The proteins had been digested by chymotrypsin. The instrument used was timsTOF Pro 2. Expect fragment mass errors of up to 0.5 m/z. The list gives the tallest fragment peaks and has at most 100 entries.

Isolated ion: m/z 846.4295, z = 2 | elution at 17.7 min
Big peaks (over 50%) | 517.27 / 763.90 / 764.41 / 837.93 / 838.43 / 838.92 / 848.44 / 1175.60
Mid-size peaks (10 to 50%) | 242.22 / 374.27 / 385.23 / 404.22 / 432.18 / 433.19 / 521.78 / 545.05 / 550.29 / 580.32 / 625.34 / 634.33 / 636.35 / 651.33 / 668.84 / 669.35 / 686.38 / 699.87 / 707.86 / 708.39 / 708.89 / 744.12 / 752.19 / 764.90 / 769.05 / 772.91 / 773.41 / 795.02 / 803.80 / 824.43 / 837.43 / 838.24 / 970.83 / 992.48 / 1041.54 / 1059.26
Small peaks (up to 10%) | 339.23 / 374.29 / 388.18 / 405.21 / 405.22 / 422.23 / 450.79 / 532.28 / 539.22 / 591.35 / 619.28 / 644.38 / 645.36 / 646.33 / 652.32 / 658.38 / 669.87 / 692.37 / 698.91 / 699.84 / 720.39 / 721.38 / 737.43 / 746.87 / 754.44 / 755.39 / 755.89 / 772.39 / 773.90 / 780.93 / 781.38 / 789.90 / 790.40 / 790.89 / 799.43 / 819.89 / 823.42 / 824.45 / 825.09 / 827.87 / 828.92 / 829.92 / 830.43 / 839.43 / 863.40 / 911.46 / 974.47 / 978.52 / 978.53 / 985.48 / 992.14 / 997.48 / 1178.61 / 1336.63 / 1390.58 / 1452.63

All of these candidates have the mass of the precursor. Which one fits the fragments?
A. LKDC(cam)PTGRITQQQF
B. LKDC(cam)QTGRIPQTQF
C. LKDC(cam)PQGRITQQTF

Answer: A (LKDC(cam)PTGRITQQQF). How many b and y ions does each candidate match? 12 for A, 8 for B and 7 for C.

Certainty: near certain, 99%
Fragment matches: [(242.22, "b_2+"), (339.23, "b_3-H2O+"), (404.22, "y_3-H2O+"), (422.23, "y_3+"), (517.27, "b_4+"), (532.28, "y_4-H2O+"), (550.29, "y_4+"), (651.33, "y_5+"), (754.44, "b_7-H2O+"), (755.39, "b_7-NH3+"), (763.90, "b_13++"), (764.41, "y_6+"), (772.39, "b_7+"), (780.93, "y_13-H2O++"), (789.90, "y_13++"), (837.43, "parent-H2O++"), (911.46, "b_8-NH3+"), (1041.54, "b_9+"), (1175.60, "y_10+")]